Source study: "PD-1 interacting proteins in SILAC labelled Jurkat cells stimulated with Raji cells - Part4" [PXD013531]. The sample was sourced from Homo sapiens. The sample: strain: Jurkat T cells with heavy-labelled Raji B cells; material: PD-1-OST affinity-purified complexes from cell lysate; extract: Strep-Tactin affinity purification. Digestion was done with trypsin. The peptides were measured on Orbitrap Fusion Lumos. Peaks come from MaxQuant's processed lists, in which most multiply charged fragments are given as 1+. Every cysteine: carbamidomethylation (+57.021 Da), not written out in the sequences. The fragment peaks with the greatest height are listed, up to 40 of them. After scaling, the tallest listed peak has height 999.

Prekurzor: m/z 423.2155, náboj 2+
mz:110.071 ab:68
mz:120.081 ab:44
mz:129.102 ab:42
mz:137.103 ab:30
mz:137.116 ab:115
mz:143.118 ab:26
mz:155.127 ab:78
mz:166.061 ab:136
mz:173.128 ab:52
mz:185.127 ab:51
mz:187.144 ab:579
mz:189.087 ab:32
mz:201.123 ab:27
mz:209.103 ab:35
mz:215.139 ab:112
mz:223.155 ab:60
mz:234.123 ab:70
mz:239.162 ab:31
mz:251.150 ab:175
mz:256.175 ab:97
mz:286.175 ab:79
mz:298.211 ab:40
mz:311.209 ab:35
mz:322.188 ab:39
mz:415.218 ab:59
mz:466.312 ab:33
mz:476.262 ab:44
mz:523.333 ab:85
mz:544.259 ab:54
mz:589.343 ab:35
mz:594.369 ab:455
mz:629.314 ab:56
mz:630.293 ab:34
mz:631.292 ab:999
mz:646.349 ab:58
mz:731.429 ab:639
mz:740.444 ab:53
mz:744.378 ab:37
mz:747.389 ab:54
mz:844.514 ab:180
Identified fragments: 185.13 y1, 286.18 y2, 415.22 y3, 544.26 y4, 631.29 y5, 744.38 y6, 215.14 b2, 187.14 a2
Proposed sequence: TLSEETR[+10.0083] [near certain]
PTMs: a heavy SILAC label on R7
Chemical formula: C27[13C]6H58N6[15N]4O15
Precursor error: -0.2 ppm
Share of listed intensity explained: 40%
Backbone bonds with an ion: 6 of 6
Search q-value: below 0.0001
Neutral mass: 844.416 Da